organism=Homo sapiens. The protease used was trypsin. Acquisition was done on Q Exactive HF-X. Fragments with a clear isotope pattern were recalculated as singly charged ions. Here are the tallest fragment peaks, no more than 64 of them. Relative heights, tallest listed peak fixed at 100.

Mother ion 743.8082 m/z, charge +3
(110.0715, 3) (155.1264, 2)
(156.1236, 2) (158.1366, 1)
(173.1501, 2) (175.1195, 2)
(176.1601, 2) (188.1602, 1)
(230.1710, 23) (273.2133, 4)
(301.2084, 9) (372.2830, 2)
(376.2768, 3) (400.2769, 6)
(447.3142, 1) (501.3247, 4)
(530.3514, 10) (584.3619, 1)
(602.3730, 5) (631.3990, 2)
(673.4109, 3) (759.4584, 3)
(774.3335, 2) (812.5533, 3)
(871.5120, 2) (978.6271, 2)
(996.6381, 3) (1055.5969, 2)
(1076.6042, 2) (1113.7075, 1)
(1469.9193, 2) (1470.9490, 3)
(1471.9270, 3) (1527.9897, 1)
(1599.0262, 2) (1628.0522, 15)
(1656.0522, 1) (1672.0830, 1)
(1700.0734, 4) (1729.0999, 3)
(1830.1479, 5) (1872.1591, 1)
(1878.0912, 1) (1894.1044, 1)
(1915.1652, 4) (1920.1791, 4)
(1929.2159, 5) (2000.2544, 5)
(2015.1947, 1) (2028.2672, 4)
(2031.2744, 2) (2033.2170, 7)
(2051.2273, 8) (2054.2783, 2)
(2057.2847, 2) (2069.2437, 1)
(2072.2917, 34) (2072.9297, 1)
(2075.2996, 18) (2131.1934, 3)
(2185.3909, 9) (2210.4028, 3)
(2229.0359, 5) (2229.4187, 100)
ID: (tmt)-AVTTPGK(tmt)K(tmt)GATPGK(tmt)
Confidence in the match: 0.99
Also possible: -
Source protein: Nucleolin (NCL, P19338) | Residues: 103-116 | Measured neutral mass: 2228.403 Da
Ion assignments: intact tag 230.17; a(1) 273.21; b(1) 301.21; a(2) 372.28; y(1) 376.28; b(2) 400.28; b(3) 501.32; y(3) 530.35; b(4)-H2O 584.36; b(4) 602.37; y(4) 631.40; y(6) 759.46; b(7) 1113.71; b(9) 1527.99; b(10) 1599.03; y(10) 1628.05; a(11) 1672.08; b(11) 1700.07; y(11) 1729.10; y(12) 1830.15; y(13) 1929.22; p 2229.42